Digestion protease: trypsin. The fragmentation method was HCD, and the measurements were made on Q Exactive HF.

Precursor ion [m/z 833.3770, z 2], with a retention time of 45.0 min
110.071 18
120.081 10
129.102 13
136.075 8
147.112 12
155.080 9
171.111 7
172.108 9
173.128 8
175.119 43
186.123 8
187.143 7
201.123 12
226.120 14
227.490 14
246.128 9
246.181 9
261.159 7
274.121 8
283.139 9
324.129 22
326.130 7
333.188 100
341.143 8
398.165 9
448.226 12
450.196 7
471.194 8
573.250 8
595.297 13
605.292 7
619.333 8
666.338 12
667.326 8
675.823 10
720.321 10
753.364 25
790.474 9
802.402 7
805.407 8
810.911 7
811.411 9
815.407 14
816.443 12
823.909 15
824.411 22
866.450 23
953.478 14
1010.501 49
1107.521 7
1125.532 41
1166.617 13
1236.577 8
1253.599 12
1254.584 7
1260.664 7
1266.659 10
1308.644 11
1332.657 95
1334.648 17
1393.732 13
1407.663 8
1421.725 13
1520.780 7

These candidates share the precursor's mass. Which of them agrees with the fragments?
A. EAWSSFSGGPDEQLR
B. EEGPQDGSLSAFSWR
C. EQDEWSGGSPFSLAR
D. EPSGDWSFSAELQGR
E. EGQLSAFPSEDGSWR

B

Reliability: 0.99
Ions assigned: 175.119 is y1; 448.226 is y3; 595.297 is y4; 666.338 is y5; 753.364 is y6; 866.450 is y7; 953.478 is y8; 1010.501 is y9; 1125.532 is y10; 1253.599 is y11; 675.823 is y12++; 1407.663 is y13; 1107.521 is y10-H2O; 1236.577 is y11-NH3; 155.080 is internal-GP; 173.128 is internal-SL-CO; 201.123 is internal-SL; 226.120 is internal-PQ; 274.121 is internal-SW; 283.139 is internal-GPQ; 341.143 is internal-PQD; 398.165 is internal-GPQD; 120.081 is imm(F)